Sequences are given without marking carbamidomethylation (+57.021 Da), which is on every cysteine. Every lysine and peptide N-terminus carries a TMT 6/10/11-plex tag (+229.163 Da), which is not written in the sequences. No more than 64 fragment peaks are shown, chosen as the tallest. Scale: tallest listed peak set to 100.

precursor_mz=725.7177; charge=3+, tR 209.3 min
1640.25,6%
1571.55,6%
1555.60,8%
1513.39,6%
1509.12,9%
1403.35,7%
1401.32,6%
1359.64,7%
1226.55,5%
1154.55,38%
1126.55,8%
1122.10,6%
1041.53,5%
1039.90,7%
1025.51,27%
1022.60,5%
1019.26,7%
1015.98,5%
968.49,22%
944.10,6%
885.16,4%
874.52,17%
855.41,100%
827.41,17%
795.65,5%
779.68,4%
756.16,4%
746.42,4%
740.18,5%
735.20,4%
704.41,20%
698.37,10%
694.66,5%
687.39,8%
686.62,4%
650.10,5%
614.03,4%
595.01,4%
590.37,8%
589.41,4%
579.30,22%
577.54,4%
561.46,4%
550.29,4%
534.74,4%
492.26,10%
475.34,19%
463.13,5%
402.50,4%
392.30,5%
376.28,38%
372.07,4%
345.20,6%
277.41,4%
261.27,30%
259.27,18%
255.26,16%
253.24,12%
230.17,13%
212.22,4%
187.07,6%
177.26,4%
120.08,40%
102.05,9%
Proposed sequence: DFSFELGEFGLNDVK
Match confidence: firm
Close rivals: nothing close
Modifications: only the fixed ones
Theoretical neutral mass: 2174.1301 Da
Error: +0.5 ppm
Matched intensity: 60%
Cleavages seen: 12 of 14
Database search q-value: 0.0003
Neutral mass: 2174.131 Da
Order not fixed by the main ion series: F4-E5, G10-L11
Peak annotations: {"102.05": "immonium E", "120.08": "immonium F", "187.07": "int. GE", "230.17": "cleaved tag", "345.20": "b1", "376.28": "y1", "475.34": "y2", "492.26": "b2", "579.30": "b3", "590.37": "y3", "687.39": "y4-NH3", "704.41": "y4", "827.41": "a5", "855.41": "b5", "874.52": "y6", "968.49": "b6", "1025.51": "b7", "1126.55": "a8", "1154.55": "b8"}

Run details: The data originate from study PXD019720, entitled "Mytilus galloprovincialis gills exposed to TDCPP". The biological source of the sample is Mytilus galloprovincialis. Sample conditions: run type: fraction series; material: gills; mixed conditions: control, solvent control (acetone) and TDCPP 10 µg/L at 7 and 28 days; extract: high pH reversed-phase peptide fraction; fraction: fraction 5. The proteins had been digested by trypsin. Instrument: LTQ Orbitrap Elite.